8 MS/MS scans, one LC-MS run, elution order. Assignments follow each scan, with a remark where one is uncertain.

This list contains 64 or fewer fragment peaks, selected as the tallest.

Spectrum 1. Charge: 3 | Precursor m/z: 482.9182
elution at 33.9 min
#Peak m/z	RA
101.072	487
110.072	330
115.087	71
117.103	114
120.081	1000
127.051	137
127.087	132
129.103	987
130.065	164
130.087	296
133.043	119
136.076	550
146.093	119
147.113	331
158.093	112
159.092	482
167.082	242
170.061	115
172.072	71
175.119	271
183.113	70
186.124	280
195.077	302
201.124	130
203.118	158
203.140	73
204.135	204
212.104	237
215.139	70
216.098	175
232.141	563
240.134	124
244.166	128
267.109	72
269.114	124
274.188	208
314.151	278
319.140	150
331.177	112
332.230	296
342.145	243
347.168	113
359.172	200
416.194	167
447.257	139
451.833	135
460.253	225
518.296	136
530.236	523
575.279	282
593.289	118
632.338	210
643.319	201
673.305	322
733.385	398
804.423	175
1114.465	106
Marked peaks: 147.113 y1 +K; 332.230 y3 +GK; 447.257 y4 +D; 518.296 y5 +A; 632.338 y6 +N; 733.385 y7 +T; 804.423 y8 +A; 212.104 b2 +(+26.02)-QG; 359.172 b3 +F; 416.194 b4 +G; 530.236 b5 +N; 643.319 b6 +I; 129.103 y1-H2O; 130.087 y1-NH3; 195.077 b2-NH3; 342.145 b3-NH3; 127.087 a1; 331.177 a3; 319.140 internal-FGN; 101.072 immonium Q; 120.081 immonium F
Best candidate: (+26.02)-QGFGNIATNADGKK [90%]
Calculated mass: 1445.7263 Da
Matched intensity: 50%
Cleavages seen: 11 of 13
Protein: Fibrinogen beta chain (FGB, F6PH38)

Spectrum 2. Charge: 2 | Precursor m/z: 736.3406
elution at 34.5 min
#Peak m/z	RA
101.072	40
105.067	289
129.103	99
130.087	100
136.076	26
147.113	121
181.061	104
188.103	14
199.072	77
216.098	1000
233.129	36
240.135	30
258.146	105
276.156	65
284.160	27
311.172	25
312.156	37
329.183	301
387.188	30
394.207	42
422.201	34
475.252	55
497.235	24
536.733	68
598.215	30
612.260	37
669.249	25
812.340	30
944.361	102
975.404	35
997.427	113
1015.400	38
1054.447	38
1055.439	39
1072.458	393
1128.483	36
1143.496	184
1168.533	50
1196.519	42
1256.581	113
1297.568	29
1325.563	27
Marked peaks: 147.113 y1 +K; 276.156 y2 +E; 475.252 y4 +AQ; 612.260 y5 +D(+21.98); 812.340 y7 +AE; 975.404 y8 +Y; 1072.458 y9 +P; 536.733 y9++; 1143.496 y10 +A; 1256.581 y11 +L; 216.098 b2 +SQ; 329.183 b3 +L; 997.427 b9; 1196.519 b11 +AQ; 1325.563 b12 +E; 129.103 y1-H2O; 130.087 y1-NH3; 258.146 y2-H2O; 387.188 y3-NH3; 1054.447 y9-H2O; 1055.439 y9-NH3; 199.072 b2-NH3; 311.172 b3-H2O; 312.156 b3-NH3; 188.103 a2; 1168.533 a11; 1297.568 a12; 598.215 internal-PYAED(+21.98); 669.249 internal-PYAED(+21.98)A; 101.072 immonium Q; 136.076 immonium Y
Best candidate: SQLAPYAEDAQEK and a sodium ion in place of a proton (+21.982 Da), position not fixed by the fragments [90%]
Protein: Apolipoprotein A-IV (APOA4, F6RZ27)

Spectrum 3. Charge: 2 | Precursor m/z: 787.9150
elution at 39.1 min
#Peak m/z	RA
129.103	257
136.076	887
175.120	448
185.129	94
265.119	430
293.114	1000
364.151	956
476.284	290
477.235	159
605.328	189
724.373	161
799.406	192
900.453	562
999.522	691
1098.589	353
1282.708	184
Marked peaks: 175.120 y1 +R; 476.284 y4 +STI; 605.328 y5 +E; 799.406 y6 +H(+57.02); 900.453 y7 +T; 999.522 y8 +V; 1098.589 y9 +V; 1282.708 y11 +AL; 293.114 b2 +YE; 364.151 b3 +A; 477.235 b4 +L; 265.119 a2; 185.129 internal-AL; 136.076 immonium Y
Best candidate: YEALVVTH(+57.02)ESTIR [75%]

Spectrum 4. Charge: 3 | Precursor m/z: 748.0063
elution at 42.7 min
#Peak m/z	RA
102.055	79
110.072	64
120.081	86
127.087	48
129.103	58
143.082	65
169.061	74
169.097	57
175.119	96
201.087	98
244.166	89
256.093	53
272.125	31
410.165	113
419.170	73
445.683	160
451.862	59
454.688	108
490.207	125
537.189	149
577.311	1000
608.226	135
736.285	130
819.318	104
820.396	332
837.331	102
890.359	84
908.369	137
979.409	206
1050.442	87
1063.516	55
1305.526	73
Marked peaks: 175.119 y1 +R; 577.311 y5; 820.396 y8 +AGD; 1063.516 y11 +GSV; 537.189 b4; 608.226 b5 +A; 736.285 b6 +Q; 837.331 b7 +T; 419.170 b7++; 908.369 b8 +A; 454.688 b8++; 979.409 b9 +A; 490.207 b9++; 1050.442 b10 +A; 819.318 b7-H2O; 410.165 b7-H2O++; 890.359 b8-H2O; 445.683 b8-H2O++; 1305.526 b13-H2O; 143.082 internal-AA; 169.097 internal-PA; 201.087 internal-AE; 272.125 internal-AAE; 102.055 immonium E; 110.072 immonium H; 120.081 immonium F
Best candidate: C(+57.02)Q(-17.03)HQAQTAAAEGSVAGDPAFSR [35%]; alternatively C(+57.02)QHQ(-17.03)AQTAAAEGSVAGDPAFSR [35%]
Positional isomers that this scan does not fully resolve.

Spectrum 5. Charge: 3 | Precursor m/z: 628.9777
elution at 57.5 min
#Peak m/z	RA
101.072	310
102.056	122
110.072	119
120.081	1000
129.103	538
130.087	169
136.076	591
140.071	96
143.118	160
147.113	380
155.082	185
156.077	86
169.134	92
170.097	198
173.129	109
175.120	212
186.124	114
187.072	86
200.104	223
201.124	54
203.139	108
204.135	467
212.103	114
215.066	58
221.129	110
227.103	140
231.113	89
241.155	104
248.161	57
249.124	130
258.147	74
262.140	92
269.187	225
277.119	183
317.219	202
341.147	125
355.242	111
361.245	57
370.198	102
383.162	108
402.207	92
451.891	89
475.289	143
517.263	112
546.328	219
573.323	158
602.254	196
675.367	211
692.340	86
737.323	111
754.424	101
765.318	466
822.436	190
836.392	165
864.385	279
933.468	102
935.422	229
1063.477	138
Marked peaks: 147.113 y1 +K; 204.135 y2 +G; 317.219 y3 +L; 475.289 y5 +SA; 546.328 y6 +A; 675.367 y7 +E; 822.436 y8 +F; 602.254 b5; 765.318 b6 +Y; 383.162 b6++; 864.385 b7 +V; 935.422 b8 +A; 1063.477 b9 +Q; 129.103 y1-H2O; 130.087 y1-NH3; 186.124 y2-H2O; 933.468 y9-NH3; 737.323 a6; 836.392 a7; 200.104 internal-AQ; 249.124 internal-FE-CO; 277.119 internal-FE; 101.072 immonium Q; 102.056 immonium E; 120.081 immonium F; 136.076 immonium Y
Best candidate: (+57.02)-DSGREYVAQFEASALGK [60%]; alternatively DSGRE(+57.02)YVAQFEASALGK [5%]
Positional isomers that this scan does not fully resolve.

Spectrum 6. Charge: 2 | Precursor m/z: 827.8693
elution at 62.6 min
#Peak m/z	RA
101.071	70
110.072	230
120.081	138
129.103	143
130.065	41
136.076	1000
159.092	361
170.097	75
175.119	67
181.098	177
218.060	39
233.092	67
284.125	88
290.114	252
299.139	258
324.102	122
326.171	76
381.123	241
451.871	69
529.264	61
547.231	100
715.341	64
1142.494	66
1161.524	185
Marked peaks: 529.264 y5; 715.341 y6 +W; 1161.524 y10; 324.102 b2 +YC(+57.02); 381.123 b3 +G; 129.103 y1-H2O; 218.060 internal-C(+57.02)G; 284.125 internal-PGE; 136.076 immonium Y; 159.092 immonium W
Best candidate: YC(+57.02)GLPGEYWLGN(-17.03)DK [35%]

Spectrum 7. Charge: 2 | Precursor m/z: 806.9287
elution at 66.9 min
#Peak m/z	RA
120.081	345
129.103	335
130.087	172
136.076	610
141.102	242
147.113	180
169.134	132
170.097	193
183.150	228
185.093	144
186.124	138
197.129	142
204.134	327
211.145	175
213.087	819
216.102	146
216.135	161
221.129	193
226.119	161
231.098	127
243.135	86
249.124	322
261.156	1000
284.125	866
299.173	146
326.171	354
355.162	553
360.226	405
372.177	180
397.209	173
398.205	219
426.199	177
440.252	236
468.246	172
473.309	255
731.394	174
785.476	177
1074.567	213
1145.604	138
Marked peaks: none made
Best candidate: none found

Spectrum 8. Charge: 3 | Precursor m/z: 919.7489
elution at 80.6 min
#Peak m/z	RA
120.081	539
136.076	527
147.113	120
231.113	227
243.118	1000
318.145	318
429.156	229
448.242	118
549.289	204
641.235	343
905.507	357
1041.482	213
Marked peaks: 147.113 y1 +K; 448.242 y4 +SVD; 549.289 y5 +T; 1041.482 y9; 231.113 b2 +(+26.02)-FG; 318.145 b3 +S; 641.235 b5 +YC(+57.02); 120.081 immonium F; 136.076 immonium Y
Best candidate: (+26.02)-FGSYC(+57.02)PTTC(+57.02)GIADFLSNYQTSVDK [40%]

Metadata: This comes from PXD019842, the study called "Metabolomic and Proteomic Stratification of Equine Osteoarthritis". The sample was prepared from Equus caballus. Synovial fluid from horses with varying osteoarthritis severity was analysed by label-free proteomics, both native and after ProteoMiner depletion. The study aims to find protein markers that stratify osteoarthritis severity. Sample conditions: material: synovial fluid; extract: ProteoMiner depleted. The protease used was trypsin. These spectra were measured on Q Exactive.